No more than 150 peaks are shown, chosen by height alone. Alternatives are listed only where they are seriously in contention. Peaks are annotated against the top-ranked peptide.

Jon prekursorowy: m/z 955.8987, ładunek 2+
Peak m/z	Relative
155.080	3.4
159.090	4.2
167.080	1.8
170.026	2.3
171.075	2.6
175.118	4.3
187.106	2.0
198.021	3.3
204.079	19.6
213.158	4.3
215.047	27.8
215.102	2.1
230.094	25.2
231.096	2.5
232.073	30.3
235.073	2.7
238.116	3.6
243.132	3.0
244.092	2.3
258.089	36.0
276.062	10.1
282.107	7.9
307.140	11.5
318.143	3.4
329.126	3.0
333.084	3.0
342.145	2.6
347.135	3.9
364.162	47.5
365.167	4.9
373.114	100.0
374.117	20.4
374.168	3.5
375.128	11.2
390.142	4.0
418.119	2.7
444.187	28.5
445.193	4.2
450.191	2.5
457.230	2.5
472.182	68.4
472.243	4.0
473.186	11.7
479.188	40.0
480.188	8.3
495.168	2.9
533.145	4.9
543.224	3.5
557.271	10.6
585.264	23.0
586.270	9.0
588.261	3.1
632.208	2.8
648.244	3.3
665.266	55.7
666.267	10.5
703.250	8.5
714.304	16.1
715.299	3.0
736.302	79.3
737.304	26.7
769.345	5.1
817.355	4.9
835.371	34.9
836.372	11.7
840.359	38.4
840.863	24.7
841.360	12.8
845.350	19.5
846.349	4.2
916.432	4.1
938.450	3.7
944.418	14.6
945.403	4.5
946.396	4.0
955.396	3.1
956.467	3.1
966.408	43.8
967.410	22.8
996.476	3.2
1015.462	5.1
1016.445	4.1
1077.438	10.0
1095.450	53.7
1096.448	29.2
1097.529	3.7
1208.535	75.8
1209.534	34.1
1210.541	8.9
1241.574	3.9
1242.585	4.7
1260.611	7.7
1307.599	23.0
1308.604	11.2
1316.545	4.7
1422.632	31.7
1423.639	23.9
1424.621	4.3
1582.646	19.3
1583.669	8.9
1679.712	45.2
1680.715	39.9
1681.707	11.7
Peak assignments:
- y2, 307.140
- y3, 364.162
- y4, 479.188
- y5, 665.266
- y6, 736.302
- y7, 835.371
- y8, 966.408
- y9, 1095.450
- y10, 1208.535
- y11, 1307.599
- y12, 1422.632
- y13, 1582.646
- y14, 1679.712
- y14²⁺, 840.359
- b2, 232.073
- b3, 329.126
- b6, 703.250
- y3-NH3, 347.135
- y5-NH3, 648.244
- y7-H2O, 817.355
- y9-H2O, 1077.438
- a2, 204.079
- internal DV-CO, 187.106
- internal VL, 213.158
- internal DV, 215.102
- internal C(+57.02)P-CO, 230.094
- internal LE, 243.132
- internal C(+57.02)P, 258.089
- internal C(+57.02)D, 276.062
- internal DGC(+57.02), 333.084
- internal PC(+57.02)D, 373.114
- internal C(+57.02)DV, 375.128
- internal C(+57.02)PC(+57.02), 418.119
- internal PC(+57.02)DV, 472.182
- internal C(+57.02)PC(+57.02)D, 533.145
- internal PC(+57.02)DVL, 585.264
- internal PC(+57.02)DVLE, 714.304
- immonium W, 159.090
- internal C(+57.02)P-CO isotope, 231.096
- y3 isotope, 365.167
- internal PC(+57.02)D isotope, 374.117
- internal PC(+57.02)DV isotope, 473.186
- y4 isotope, 480.188
- internal PC(+57.02)DVL isotope, 586.270
- y5 isotope, 666.267
- y6 isotope, 737.304
- y7 isotope, 836.372
- y14²⁺ isotope, 840.863
- y14²⁺ 2nd isotope, 841.360
- y8 isotope, 967.410
- y9 isotope, 1096.448
- y10 isotope, 1209.534
- y10 2nd isotope, 1210.541
- y11 isotope, 1308.604
- y12 isotope, 1423.639
- y14 isotope, 1680.715
- y14 2nd isotope, 1681.707
Best match: AC(+57.02)PC(+57.02)DVLEMVAWDGC(+57.02)K
P(correct): 99%
Could also be: none found
PTMs: carbamidomethylation on C2, carbamidomethylation on C4 and carbamidomethylation on C15 | Elemental formula: C79H123N21O26S4 | Calculated monoisotopic mass: 1909.7831 Da | Bonds covered: 13 of 15 | Observed mass: 1909.783 Da

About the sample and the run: Proteins were cut into peptides with trypsin. The instrument in this experiment was Q Exactive.